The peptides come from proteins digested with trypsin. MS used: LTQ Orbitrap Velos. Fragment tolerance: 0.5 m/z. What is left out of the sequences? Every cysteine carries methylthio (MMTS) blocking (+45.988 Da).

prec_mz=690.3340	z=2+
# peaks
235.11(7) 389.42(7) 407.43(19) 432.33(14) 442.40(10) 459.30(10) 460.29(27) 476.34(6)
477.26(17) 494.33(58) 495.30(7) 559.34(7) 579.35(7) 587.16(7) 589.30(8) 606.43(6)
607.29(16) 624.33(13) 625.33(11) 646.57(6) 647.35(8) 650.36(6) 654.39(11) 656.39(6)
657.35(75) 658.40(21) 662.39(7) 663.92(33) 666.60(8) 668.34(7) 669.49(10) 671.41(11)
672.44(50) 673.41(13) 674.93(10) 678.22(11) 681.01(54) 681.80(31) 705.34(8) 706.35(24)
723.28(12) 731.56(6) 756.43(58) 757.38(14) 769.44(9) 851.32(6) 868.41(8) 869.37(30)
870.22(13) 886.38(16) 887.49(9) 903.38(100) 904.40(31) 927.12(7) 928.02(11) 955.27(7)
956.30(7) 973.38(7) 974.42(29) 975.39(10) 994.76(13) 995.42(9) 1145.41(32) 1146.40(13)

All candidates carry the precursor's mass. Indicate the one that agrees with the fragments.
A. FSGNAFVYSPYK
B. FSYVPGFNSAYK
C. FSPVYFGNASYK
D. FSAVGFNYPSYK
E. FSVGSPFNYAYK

The peptide is FSGNAFVYSPYK (A). A count of matched b and y ions gives 13 for A, 3 for B, 2 for C, 8 for D and 4 for E.

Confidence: almost certain, 99%
Marked peaks:
235.11,b2
459.30,b5-H2O
460.29,b5-NH3
476.34,y4-H2O
477.26,b5
494.33,y4
495.30,y4 M+1
606.43,b6-H2O
607.29,b6-NH3
624.33,b6
657.35,y5
658.40,y5 M+1
681.01,prec-H2O(2+)
705.34,b7-H2O
706.35,b7-NH3
723.28,b7
756.43,y6
757.38,y6 M+1
868.41,b8-H2O
869.37,b8-NH3
870.22,b8-NH3 M+1
886.38,b8
887.49,b8 M+1
903.38,y7
904.40,y7 M+1
973.38,b9
974.42,y8
975.39,y8 M+1
1145.41,y10
1146.40,y10 M+1